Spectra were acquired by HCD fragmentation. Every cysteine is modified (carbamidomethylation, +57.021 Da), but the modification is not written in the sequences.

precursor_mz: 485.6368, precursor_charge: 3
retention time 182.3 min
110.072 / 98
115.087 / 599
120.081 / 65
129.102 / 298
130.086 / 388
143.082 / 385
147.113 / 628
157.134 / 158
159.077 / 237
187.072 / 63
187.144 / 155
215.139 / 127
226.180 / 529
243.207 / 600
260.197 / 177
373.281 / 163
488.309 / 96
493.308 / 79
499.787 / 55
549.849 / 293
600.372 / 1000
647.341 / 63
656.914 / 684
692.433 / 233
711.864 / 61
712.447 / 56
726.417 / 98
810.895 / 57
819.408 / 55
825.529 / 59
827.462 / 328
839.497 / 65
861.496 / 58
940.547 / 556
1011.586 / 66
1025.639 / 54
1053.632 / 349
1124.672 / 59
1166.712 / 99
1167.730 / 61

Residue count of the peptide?
The peptide is 13 residues long.

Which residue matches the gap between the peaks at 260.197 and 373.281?
The peaks are 113.084 apart, matching leucine or isoleucine (L/I) with residue mass 113.084.

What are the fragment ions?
{"y1": 147.113, "y2": 260.197, "y3": 373.281, "y3(2+)": 187.144, "y4": 488.309, "y8(2+)": 493.308, "y9(2+)": 549.849, "y10(2+)": 600.372, "y11(2+)": 656.914, "y12(2+)": 692.433, "b2": 143.082, "y1-18": 129.102, "y1-17": 130.086, "a2": 115.087, "int. IT": 215.139}

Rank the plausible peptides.
- AAITILRIDDLIK: 0.99

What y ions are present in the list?
y1, y2, y3, y4, y8, y9, y10, y11 and y12.